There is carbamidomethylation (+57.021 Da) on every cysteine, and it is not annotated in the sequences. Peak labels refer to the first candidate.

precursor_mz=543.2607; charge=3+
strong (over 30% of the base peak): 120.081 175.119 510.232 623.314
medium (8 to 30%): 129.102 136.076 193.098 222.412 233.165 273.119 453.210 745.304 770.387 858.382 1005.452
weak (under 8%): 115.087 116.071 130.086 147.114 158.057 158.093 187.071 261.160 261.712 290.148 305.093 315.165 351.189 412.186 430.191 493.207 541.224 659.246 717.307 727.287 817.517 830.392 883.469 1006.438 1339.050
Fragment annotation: 175.12 = y1 +R, 290.15 = y2 +D, 453.21 = y3 +Y, 510.23 = y4 +G, 623.31 = y5 +I, 770.39 = y6 +F, 883.47 = y7 +L, 315.17 = b3 +KAD, 430.19 = b4 +N(+0.98), 745.30 = b7 +EGE, 858.38 = b8 +L, 1005.45 = b9 +F, 158.09 = y1-NH3, 273.12 = y2-NH3, 493.21 = y4-NH3, 412.19 = b4-H2O, 541.22 = b5-H2O, 727.29 = b7-H2O, 717.31 = a7, 830.39 = a8, 187.07 = int AD, 233.17 = int LF-CO, 261.16 = int LF, 120.08 = imm F, 136.08 = imm Y
Hits:
1. KADN(+0.98)EGELFIGYDR, almost certain, 98%
Modifications: deamidation on N4; Elemental formula: C71H106N18O26; Calculated mass: 1626.7526 Da; Precursor mass error: +4.7 ppm; Observed mass: 1626.760 Da

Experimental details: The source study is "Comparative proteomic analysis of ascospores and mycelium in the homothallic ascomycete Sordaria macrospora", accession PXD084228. The biological material was derived from Sordaria macrospora. The study compares the proteomes of wild-type Sordaria macrospora sexual spores (ascospores) and vegetative mycelium to understand spore stress resistance. Three biological replicates per stage were analysed by label-free quantitative LC-MS after gel fractionation of each sample. Sample conditions: genotype: wild type; medium: SWG medium. Proteolytic enzyme: trypsin. Run on Q Exactive HF, fragmented with HCD.